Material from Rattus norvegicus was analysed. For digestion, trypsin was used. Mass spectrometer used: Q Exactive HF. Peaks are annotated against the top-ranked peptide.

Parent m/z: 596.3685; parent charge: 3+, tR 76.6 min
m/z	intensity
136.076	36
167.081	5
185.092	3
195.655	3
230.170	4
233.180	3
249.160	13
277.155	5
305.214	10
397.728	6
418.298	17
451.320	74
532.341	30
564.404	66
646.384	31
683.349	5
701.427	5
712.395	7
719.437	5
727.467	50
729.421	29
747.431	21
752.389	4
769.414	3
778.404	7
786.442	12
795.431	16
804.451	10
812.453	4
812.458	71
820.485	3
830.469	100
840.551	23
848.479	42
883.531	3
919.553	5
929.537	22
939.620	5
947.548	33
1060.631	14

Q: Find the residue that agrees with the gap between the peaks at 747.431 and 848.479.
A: The residue mass of threonine (T) is 101.048, which matches the gap of 101.048.

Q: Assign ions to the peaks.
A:
mz,ion
451.320,y_1 +K[TMTpro]
564.404,y_2 +L
727.467,y_3 +Y
840.551,y_4 +L
939.620,y_5 +V
418.298,b_1 +[TMTpro]-L
532.341,b_2 +N
646.384,b_3 +N
747.431,b_4 +T
848.479,b_5 +T
947.548,b_6 +V
1060.631,b_7 +L
729.421,b_4-18
830.469,b_5-18
929.537,b_6-18
719.437,a_4
820.485,a_5
919.553,a_6
249.160,LY-28 internal
277.155,LY internal
136.076,imm(Y)
305.214,cleaved tag

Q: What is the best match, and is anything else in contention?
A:
#1 [TMTpro]-LNNTTVLYLK[TMTpro], 0.99

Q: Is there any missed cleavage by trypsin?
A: Zero.

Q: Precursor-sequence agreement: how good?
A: The calculated m/z equals 596.3689; accordingly, the error equals -0.7 ppm.

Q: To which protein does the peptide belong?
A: Ras-related GTP-binding protein (Rragc, A0ABK0LH83), residues 354 to 363; the same sequence is also encoded elsewhere (other genes: 1).